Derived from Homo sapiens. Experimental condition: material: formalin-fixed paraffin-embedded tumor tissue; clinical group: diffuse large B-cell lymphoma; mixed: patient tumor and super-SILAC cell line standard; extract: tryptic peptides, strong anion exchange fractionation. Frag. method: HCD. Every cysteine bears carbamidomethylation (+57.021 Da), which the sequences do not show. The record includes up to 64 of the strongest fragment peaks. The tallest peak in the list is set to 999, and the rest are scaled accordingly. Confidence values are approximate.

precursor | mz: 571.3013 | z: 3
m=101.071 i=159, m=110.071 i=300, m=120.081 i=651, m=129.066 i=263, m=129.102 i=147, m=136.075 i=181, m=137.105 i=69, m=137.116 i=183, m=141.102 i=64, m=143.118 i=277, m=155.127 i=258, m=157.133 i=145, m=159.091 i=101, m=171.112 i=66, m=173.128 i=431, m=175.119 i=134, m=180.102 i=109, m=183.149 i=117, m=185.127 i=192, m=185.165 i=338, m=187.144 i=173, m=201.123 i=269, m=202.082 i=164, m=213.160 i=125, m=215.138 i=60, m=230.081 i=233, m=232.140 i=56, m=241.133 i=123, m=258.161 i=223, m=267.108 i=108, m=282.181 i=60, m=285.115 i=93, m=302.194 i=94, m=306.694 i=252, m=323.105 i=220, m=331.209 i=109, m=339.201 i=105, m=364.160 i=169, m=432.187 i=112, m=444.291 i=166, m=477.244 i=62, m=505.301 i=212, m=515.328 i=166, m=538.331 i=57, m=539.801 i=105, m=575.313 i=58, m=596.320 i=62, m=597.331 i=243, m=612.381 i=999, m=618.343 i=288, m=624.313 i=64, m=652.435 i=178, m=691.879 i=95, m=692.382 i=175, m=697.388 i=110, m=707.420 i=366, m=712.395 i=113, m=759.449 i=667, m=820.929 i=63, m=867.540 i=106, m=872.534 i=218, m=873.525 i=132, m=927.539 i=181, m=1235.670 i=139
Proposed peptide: AGSNFPEHIFPALVGR
How sure: 99%
Molecular formula: C79H118N22O21
Calculated mass: 1710.8842 Da
Precursor mass error: -1.2 ppm
Share of listed intensity explained: 52%
Cleavages seen: 13 of 15
Protein: Actin-related protein 2 (ACTR2, P61160)
Position in protein: 23-38
Taxon: Homo sapiens
Neutral mass: 1710.882 Da
Order not fixed by the main ion series: S3-N4, P6-E7
Marked peaks: {"101.071": "a2", "110.071": "Imm-H", "120.081": "Imm-F", "129.066": "b2", "157.133": "internal-AL-CO", "175.119": "y1", "185.127": "internal-AL", "185.165": "internal-LV-CO", "202.082": "internal-SN", "213.160": "internal-LV", "232.140": "y2", "267.108": "internal-EH", "282.181": "internal-PAL", "306.694": "y6²⁺", "331.209": "y3", "364.160": "internal-PEH", "444.291": "y4", "477.244": "internal-PEHI", "505.301": "y9²⁺", "515.328": "y5", "612.381": "y6", "618.343": "y11²⁺", "624.313": "internal-PEHIF", "691.879": "y12²⁺", "759.449": "y7", "820.929": "y15²⁺", "872.534": "y8"}